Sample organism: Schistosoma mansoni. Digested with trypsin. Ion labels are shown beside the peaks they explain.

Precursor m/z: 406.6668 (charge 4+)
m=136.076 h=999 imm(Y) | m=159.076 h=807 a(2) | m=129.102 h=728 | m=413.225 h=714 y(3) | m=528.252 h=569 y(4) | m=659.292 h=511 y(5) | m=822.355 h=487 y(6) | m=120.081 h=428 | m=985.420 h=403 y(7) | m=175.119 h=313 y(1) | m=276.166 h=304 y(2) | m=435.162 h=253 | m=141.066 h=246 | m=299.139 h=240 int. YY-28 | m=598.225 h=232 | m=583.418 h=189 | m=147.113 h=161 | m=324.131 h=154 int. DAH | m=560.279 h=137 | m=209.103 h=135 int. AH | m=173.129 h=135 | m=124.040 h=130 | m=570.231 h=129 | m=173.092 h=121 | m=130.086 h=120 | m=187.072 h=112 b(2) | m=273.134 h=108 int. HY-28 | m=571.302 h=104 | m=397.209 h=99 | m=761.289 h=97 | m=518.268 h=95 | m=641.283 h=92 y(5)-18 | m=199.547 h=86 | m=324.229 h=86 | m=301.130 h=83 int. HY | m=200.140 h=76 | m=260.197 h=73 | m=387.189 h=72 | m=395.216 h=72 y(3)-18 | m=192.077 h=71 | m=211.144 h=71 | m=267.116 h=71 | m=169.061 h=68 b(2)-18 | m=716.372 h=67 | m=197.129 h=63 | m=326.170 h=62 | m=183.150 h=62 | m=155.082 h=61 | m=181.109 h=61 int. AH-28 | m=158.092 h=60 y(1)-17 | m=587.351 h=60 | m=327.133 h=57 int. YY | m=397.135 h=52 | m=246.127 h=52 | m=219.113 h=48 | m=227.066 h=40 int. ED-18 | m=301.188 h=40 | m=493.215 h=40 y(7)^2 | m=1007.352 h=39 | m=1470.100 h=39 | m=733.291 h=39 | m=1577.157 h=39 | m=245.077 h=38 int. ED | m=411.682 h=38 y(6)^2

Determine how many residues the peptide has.
Residue count: 13.

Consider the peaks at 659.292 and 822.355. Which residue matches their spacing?
The residue matching the gap of 163.063 is tyrosine (Y), residue mass 163.063.

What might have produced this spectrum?
DAEDAHYYMDHTR - confident, 99%

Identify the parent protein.
Putative serine/arginine rich splicing factor (A0A3Q0KE47), residues 59 to 71.